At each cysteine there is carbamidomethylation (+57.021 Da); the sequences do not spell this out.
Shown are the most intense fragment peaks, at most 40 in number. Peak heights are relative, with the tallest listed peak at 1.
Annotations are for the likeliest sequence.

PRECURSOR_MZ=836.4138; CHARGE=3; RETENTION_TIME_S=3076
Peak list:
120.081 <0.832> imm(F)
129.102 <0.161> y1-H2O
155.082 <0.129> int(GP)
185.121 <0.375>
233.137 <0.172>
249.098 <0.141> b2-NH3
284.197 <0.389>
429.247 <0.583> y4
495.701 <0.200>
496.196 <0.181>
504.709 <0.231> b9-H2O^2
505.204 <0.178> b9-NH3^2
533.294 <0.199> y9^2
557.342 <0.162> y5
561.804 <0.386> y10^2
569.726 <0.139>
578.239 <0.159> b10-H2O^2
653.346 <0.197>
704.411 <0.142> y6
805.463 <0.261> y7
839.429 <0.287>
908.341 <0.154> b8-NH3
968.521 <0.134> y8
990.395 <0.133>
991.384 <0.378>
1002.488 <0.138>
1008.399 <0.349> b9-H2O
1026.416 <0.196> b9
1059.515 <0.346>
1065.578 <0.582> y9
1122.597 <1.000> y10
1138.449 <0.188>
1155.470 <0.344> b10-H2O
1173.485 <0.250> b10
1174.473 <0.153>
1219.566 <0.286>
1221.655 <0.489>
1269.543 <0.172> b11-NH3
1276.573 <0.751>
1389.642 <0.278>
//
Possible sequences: {"QHEQSEDATFIVGPYTFKPGQK": "90%"}
Mods: none
Formula: C113H167N29O36
Intensity explained: 57%
Bond coverage: 9 of 21
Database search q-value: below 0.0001
Species: Brucella abortus

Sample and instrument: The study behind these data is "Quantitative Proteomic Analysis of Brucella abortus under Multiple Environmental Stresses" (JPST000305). Species sampled: Brucella abortus. Protein cleavage by trypsin. Which instrument? Q Exactive.